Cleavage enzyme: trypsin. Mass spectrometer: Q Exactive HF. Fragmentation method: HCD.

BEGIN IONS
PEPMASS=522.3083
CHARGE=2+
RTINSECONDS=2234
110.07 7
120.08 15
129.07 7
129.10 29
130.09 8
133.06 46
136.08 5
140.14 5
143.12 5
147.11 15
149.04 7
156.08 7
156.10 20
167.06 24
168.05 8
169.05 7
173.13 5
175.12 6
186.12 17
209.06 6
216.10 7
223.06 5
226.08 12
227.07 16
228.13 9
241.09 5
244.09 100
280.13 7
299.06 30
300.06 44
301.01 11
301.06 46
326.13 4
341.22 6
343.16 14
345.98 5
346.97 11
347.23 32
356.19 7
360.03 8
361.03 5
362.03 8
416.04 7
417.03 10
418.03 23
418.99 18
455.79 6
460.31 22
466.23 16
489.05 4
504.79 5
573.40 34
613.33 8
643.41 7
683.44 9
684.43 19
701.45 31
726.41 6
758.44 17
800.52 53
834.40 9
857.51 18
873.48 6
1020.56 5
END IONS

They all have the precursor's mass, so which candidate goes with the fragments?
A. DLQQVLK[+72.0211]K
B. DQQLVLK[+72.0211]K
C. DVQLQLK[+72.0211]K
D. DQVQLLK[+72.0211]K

D fits best. Number of matched b and y ions: 3 for A, 5 for B, 5 for C and 8 for D.

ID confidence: highly likely
Explained peaks: 129.10 is y1-H2O | 130.09 is y1-NH3 | 147.11 is y1 | 216.10 is a2 | 226.08 is b2-H2O | 227.07 is b2-NH3 | 244.09 is b2 | 326.13 is b3-NH3 | 341.22 is int(VQL) | 343.16 is b3 | 347.23 is y2 | 356.19 is int(QVQ) | 460.31 is y3 | 573.40 is y4 | 684.43 is y5-NH3 | 701.45 is y5 | 800.52 is y6